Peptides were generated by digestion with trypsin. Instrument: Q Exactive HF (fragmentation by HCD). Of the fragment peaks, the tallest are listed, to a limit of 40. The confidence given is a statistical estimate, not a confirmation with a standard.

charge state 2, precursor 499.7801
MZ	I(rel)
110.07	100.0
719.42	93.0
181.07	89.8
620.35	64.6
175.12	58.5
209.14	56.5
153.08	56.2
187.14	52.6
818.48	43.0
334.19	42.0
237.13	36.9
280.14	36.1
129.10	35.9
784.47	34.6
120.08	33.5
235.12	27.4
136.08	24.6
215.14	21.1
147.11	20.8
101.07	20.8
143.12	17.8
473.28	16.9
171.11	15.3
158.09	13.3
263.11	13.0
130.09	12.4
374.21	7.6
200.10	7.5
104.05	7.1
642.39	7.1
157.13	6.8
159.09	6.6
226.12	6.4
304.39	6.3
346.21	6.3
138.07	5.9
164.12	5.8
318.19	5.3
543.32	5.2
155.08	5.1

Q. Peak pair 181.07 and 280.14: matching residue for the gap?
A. It works out to 99.07, which fits valine (V) (residue mass 99.07).

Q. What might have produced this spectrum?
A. (+43.01)-HVVFVAQR
Chance of being right: 0.85
Other possibilities: n/a

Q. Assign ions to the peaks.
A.
101.07	immonium Q
110.07	immonium H
120.08	immonium F
143.12	internal-VA-CO
153.08	a1
158.09	y1-NH3
171.11	internal-VA
175.12	y1
181.07	b1
200.10	internal-AQ
280.14	b2
346.21	internal-VVF
374.21	y3
473.28	y4
620.35	y5
719.42	y6
818.48	y7

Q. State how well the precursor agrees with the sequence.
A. Error in ppm: -0.1 (calculated m/z 499.7802).

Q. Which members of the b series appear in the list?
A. b1 and b2.

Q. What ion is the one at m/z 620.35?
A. m/z 620.35 corresponds to y5, i.e. the last 5 residues (FVAQR), charge 1+.